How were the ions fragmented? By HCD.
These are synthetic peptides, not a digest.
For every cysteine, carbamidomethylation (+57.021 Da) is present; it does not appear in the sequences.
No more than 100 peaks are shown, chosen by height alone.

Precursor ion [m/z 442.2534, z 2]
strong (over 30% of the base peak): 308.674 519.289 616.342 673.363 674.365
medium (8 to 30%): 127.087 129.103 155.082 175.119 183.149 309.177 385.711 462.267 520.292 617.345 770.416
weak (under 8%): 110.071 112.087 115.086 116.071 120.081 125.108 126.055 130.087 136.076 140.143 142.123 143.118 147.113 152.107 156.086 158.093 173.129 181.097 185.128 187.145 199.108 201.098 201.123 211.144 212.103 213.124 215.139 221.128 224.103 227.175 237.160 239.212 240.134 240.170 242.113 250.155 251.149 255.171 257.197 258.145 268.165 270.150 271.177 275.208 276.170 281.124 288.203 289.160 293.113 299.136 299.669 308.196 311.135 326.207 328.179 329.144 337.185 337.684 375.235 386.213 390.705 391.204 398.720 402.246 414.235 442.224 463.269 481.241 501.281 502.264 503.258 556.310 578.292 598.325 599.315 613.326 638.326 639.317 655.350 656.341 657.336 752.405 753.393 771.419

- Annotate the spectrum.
  175.119: y1, 288.203: y2, 375.235: y3, 462.267: y4, 519.289: y5, 616.342: y6, 308.674: y6^2, 673.363: y7, 337.185: y7^2, 770.416: y8, 385.711: y8^2, 211.144: b2, 268.165: b3, 158.093: y1-NH3, 271.177: y2-NH3, 501.281: y5-H2O, 502.264: y5-NH3, 598.325: y6-H2O, 599.315: y6-NH3, 299.669: y6-H2O^2, 655.350: y7-H2O, 656.341: y7-NH3, 328.179: y7-H2O^2, 752.405: y8-H2O, 753.393: y8-NH3, 250.155: b3-H2O, 578.292: b7-H2O, 183.149: a2, 240.170: a3, 127.087: internal PG-CO, 155.082: internal PG, 173.129: internal SL-CO, 201.123: internal SL, 212.103: internal GPG, 224.103: internal PGS-H2O, 242.113: internal PGS, 299.136: internal GPGS, 329.144: internal PGSS, 112.087: imm R-NH3, 156.086: internal PG iso1, 309.177: y6^2 iso1, 337.684: y7^2 iso1, 386.213: y8^2 iso1, 463.269: y4 iso1, 520.292: y5 iso1, 617.345: y6 iso1, 674.365: y7 iso1, 771.419: y8 iso1

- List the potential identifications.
  LPGPGSSLR
Confidence: very strong

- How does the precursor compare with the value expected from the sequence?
  Expected m/z 442.2534; deviation -0.1 ppm.

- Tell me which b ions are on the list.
  b2 and b3.

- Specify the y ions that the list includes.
  y1, y2, y3, y4, y5, y6, y7 and y8.

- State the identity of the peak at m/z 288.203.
  Identity of m/z 288.203: y2 - the last 2 residues (LR), charge 1+.